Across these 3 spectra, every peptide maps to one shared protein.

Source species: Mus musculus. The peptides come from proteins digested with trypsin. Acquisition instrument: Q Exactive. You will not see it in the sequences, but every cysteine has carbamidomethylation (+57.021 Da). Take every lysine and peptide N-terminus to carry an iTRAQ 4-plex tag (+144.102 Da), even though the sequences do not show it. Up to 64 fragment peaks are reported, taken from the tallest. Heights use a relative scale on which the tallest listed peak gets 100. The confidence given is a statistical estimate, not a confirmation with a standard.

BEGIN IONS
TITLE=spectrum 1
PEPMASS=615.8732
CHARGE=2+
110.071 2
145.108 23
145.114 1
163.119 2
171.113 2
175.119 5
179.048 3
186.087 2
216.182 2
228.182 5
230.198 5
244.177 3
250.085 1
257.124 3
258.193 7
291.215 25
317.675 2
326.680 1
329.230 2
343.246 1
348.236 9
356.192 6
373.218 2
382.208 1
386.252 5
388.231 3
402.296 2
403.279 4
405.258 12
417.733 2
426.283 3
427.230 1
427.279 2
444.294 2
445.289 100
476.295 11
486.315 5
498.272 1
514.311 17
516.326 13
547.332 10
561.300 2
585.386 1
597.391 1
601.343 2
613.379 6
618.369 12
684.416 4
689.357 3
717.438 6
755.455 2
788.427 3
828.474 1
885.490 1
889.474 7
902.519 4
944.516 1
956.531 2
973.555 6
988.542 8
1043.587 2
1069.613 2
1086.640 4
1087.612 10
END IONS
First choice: IAGQVAAANK (0.99)
Peak annotations:
145.108 cleaved tag
230.198 a(1)
257.124 internal-AGQ
258.193 b(1)
291.215 y(1)
329.230 b(2)
356.192 internal-AGQV
386.252 b(3)
388.231 y(2)-NH3
405.258 y(2)
476.295 y(3)
486.315 a(4)
514.311 b(4)
547.332 y(4)
585.386 a(5)
601.343 y(5)-NH3
613.379 b(5)
618.369 y(5)
684.416 b(6)
717.438 y(6)
755.455 b(7)
828.474 y(7)-NH3
885.490 y(8)-NH3
902.519 y(8)
956.531 y(9)-NH3
973.555 y(9)

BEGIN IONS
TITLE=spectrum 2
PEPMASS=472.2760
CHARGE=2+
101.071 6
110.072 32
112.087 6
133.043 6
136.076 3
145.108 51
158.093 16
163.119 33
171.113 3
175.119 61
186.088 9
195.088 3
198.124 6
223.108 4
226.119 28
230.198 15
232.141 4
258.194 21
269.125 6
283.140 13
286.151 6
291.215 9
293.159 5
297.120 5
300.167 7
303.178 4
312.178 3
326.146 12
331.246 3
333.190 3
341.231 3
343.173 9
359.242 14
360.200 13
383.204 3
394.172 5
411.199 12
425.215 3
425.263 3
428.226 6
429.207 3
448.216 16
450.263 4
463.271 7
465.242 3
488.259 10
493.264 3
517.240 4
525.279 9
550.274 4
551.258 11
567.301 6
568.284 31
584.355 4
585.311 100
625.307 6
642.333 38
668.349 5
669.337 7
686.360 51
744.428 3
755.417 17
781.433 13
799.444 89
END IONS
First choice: LTPQGQR (0.99)
Peak annotations:
101.071 imm(Q)
112.087 imm(R-NH3)
145.108 cleaved tag
158.093 y(1)-NH3
175.119 y(1)
186.088 internal-QG
198.124 internal-PQ-CO
226.119 internal-PQ
230.198 a(1)
258.194 b(1)
283.140 internal-PQG
286.151 y(2)-NH3
293.159 y(5)++
303.178 y(2)
331.246 a(2)
341.231 b(2)-H2O
343.173 y(3)-NH3
359.242 b(2)
360.200 y(3)
411.199 internal-PQGQ
463.271 precursor-H2O++
488.259 y(4)
568.284 y(5)-NH3
584.355 b(4)
585.311 y(5)
668.349 y(6)-H2O
669.337 y(6)-NH3
686.360 y(6)

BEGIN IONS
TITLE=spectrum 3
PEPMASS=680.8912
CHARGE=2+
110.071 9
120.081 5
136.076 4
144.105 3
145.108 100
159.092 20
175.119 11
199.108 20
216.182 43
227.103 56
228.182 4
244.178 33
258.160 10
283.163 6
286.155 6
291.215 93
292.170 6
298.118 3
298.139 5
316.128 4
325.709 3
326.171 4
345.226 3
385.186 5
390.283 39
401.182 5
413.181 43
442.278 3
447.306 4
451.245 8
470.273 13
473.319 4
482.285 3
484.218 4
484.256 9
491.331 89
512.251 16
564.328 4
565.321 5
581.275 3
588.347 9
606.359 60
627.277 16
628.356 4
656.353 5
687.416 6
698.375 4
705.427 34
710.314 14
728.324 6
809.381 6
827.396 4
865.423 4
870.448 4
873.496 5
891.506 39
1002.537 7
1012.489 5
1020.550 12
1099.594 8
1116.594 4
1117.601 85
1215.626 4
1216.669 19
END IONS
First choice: VPEWVDTVK (0.99)
Peak annotations:
145.108 cleaved tag
159.092 imm(W)
199.108 internal-PE-CO
216.182 a(1)
227.103 internal-PE
244.178 b(1)
258.160 internal-WV-CO
286.155 internal-WV
291.215 y(1)
298.118 internal-EW-H2O
316.128 internal-EW
390.283 y(2)
401.182 internal-WVD
413.181 internal-PEW
442.278 a(3)
470.273 b(3)
473.319 y(3)-H2O
491.331 y(3)
512.251 internal-PEWV
588.347 y(4)-H2O
606.359 y(4)
627.277 internal-PEWVD
628.356 a(4)
656.353 b(4)
687.416 y(5)-H2O
705.427 y(5)
728.324 internal-PEWVDT
870.448 b(6)
873.496 y(6)-H2O
891.506 y(6)
1002.537 y(7)-H2O
1020.550 y(7)
1099.594 y(8)-H2O
1117.601 y(8)

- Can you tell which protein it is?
  Small ribosomal subunit protein eS19 (Rps19, Q9CZX8).

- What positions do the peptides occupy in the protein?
  VPEWVDTVK (30-38), LTPQGQR (123-129), IAGQVAAANK (134-143).

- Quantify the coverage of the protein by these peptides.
  Covered: 26 of 145 residues = 18%.